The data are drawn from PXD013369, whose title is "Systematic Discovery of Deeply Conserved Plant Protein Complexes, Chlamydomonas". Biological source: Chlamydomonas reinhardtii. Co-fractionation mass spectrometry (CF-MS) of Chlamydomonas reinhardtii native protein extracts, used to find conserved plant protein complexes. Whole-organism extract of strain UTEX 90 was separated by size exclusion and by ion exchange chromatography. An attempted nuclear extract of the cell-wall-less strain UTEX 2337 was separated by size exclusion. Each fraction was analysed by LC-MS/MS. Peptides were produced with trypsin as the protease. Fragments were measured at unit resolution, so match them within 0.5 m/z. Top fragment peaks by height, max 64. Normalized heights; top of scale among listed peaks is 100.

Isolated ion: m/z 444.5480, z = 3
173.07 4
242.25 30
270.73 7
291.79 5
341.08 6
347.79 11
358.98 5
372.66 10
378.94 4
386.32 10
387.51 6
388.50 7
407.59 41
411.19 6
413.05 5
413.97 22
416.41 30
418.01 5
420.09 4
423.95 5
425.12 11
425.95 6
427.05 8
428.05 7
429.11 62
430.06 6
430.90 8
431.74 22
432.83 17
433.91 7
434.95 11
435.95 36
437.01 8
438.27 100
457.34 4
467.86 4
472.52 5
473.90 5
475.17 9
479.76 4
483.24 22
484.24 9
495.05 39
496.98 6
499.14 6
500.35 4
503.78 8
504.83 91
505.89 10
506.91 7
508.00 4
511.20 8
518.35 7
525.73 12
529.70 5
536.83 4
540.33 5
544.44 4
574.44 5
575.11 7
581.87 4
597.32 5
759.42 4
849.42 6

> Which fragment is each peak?
y4 = 386.32, y5 +P = 483.24, y5++ = 242.25, y6 +G = 540.33, y7 +G = 597.32, y8++ +P = 347.79, b9 = 849.42, b9++ = 425.12, b10++ +P = 473.90, b9-H2O++ = 416.41, y5 isotope = 484.24

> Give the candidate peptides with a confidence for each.
#1 TPHMNGPGGPGGPR | 99%